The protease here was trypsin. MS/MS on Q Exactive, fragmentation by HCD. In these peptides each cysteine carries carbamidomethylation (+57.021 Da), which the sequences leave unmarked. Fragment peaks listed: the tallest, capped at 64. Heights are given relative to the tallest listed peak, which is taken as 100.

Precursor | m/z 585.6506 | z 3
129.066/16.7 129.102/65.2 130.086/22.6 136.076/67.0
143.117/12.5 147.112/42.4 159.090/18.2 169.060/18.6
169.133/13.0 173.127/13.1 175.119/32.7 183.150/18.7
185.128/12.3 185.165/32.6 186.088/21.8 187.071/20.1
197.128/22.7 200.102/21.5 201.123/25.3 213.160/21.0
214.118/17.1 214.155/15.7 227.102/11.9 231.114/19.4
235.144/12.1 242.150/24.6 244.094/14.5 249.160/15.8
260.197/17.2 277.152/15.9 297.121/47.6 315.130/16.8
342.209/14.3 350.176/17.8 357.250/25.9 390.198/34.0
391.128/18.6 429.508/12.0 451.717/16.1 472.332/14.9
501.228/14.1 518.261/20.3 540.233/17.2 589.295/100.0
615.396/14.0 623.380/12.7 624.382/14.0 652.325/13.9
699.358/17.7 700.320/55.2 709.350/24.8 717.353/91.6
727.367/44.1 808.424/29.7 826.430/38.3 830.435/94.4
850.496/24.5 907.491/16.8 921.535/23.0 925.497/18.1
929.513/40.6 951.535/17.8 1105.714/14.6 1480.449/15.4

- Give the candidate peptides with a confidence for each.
  QIGEELGVVIQAQNEK
Reliability: firm
Alternative assignments: none close

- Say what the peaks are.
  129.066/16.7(?) 129.102/65.2(y1-18) 130.086/22.6(y1-17) 136.076/67.0(?)
143.117/12.5(?) 147.112/42.4(y1) 159.090/18.2(?) 169.060/18.6(int. GE-18)
169.133/13.0(?) 173.127/13.1(?) 175.119/32.7(?) 183.150/18.7(?)
185.128/12.3(?) 185.165/32.6(int. VI-28) 186.088/21.8(?) 187.071/20.1(int. GE)
197.128/22.7(?) 200.102/21.5(int. QA) 201.123/25.3(?) 213.160/21.0(int. VI)
214.118/17.1(?) 214.155/15.7(a2) 227.102/11.9(?) 231.114/19.4(?)
235.144/12.1(?) 242.150/24.6(b2) 244.094/14.5(int. NE) 249.160/15.8(?)
260.197/17.2(?) 277.152/15.9(?) 297.121/47.6(?) 315.130/16.8(?)
342.209/14.3(?) 350.176/17.8(y6-18(2+)) 357.250/25.9(?) 390.198/34.0(y3)
391.128/18.6(?) 429.508/12.0(?) 451.717/16.1(?) 472.332/14.9(?)
501.228/14.1(y4-17) 518.261/20.3(y4) 540.233/17.2(b5-17) 589.295/100.0(y5)
615.396/14.0(?) 623.380/12.7(?) 624.382/14.0(?) 652.325/13.9(b6-18)
699.358/17.7(?) 700.320/55.2(y6-17) 709.350/24.8(b7-18) 717.353/91.6(y6)
727.367/44.1(b7) 808.424/29.7(b8-18) 826.430/38.3(b8) 830.435/94.4(y7)
850.496/24.5(?) 907.491/16.8(b9-18) 921.535/23.0(?) 925.497/18.1(b9)
929.513/40.6(y8) 951.535/17.8(?) 1105.714/14.6(?) 1480.449/15.4(?)

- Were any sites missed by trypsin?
  It has none.

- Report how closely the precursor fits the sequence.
  From the calculated m/z, 585.6476, an error of +5.1 ppm follows.

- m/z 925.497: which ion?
  Ion: b9. m/z: 925.497. Corresponds to the first 9 residues (QIGEELGVV), charge 1+.